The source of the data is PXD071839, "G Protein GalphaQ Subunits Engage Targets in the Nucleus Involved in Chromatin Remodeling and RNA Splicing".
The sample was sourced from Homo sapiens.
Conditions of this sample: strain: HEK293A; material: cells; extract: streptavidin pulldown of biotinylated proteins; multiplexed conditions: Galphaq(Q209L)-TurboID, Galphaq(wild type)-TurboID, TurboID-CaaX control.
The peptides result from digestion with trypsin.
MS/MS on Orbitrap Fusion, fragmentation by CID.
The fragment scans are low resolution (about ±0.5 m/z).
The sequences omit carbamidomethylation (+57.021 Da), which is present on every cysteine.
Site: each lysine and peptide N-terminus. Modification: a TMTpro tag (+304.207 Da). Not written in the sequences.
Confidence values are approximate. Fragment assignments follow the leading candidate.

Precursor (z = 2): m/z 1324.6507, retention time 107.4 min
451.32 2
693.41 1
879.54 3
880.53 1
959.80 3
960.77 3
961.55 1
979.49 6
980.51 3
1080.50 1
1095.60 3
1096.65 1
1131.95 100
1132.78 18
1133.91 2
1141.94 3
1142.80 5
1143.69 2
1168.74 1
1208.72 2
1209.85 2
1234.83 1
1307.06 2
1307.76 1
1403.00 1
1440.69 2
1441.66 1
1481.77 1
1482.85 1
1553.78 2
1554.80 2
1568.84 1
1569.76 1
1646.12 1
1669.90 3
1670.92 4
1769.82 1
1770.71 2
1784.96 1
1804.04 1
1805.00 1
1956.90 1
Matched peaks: b6 at 979.49, y13 at 1669.90, y5 at 879.54, y7 at 1095.60, b6 13C at 980.51, b12 at 1553.78, b14 13C at 1770.71, y8 at 1208.72, y1 at 451.32, b11 at 1440.69, b12 13C at 1554.80, b14 at 1769.82, b7 at 1080.50, y5 13C at 880.53, y7 13C at 1096.65, b11 13C at 1441.66
Peptide: DSGNWDTSGSELSEGELEK [90%]
Calculated monoisotopic mass: 2647.2746 Da
Mass error: +4.6 ppm
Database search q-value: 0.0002
Order not fixed by the main ion series: D1-D6, S8-E11, S13-E14, G15-E18